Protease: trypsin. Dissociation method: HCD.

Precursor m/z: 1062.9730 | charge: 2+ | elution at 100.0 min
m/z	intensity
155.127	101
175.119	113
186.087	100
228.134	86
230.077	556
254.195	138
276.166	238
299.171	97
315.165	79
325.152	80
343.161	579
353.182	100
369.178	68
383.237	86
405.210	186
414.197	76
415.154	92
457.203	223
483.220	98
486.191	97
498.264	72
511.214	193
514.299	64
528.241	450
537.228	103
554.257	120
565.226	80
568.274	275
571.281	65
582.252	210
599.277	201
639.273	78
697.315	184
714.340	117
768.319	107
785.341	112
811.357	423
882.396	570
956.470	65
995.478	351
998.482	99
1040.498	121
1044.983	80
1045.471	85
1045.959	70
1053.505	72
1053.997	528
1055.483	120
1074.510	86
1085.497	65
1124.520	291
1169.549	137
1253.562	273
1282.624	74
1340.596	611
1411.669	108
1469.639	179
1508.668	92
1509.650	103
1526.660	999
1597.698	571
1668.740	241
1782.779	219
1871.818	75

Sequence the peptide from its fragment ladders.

Neutral mass 2123.931 Da (precursor m/z 1062.9730, 2+).

y ladder, starting at 19.018 for water plus a proton, read from the C-terminus:
y1 175.119: +156.101 = R
y2 276.166: +101.047 = T
y3 405.210: +129.044 = E
y4 568.274: +163.064 = Y
y5 697.315: +129.041 = E
y6 811.357: +114.042 = N
y7 882.396: +71.039 = A
y8 995.478: +113.082 = L/I
y9 1124.520: +129.042 = E
y10 1253.562: +129.042 = E
y11 1340.596: +87.034 = S
y12 1469.639: +129.043 = E
y13 1526.660: +57.021 = G
y14 1597.698: +71.038 = A
y15 1668.740: +71.042 = A
y16 1782.779: +114.039 = N
Delta (MH+ - last y): 342.16 = residues left unassigned

b ladder, starting at 1.007 for a proton, read from the N-terminus:
b2 230.077: +229.070 = a gap that fits D + N (order open)
b3 343.161: +113.084 = L/I
b4 457.203: +114.042 = N
b5 528.241: +71.038 = A
b6 599.277: +71.036 = A
b(n) 785.341: +186.064 = a gap that fits W, or A + D, or E + G (order open)

The steps fix [229.070 Da]LNAAGESEELANEYETR, where a mass stands for residues that they leave open. I and L are not distinguished.

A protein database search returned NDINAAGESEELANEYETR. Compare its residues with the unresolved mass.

229.070: ND, 229.070 by calculation
The whole peptide comes to 2123.924 Da, against 2123.931 measured.

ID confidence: near certain
Identified fragments: y1 at 175.12, internal NA at 186.09, internal IN at 228.13, b2 at 230.08, y2 at 276.17, internal INA at 299.17, a3 at 315.17, b3-18 at 325.15, b3 at 343.16, y3 at 405.21, internal DINA at 414.20, b4 at 457.20, b5-17 at 511.21, b5 at 528.24, y4 at 568.27, a6 at 571.28, b6-17 at 582.25, b6 at 599.28, b7-17 at 639.27, y5 at 697.32, b8-17 at 768.32, b8 at 785.34, y6 at 811.36, y7 at 882.40, y8 at 995.48, y9 at 1124.52, y10 at 1253.56, y11 at 1340.60, y12 at 1469.64, y13 at 1526.66, y14 at 1597.70, y15 at 1668.74, y16 at 1782.78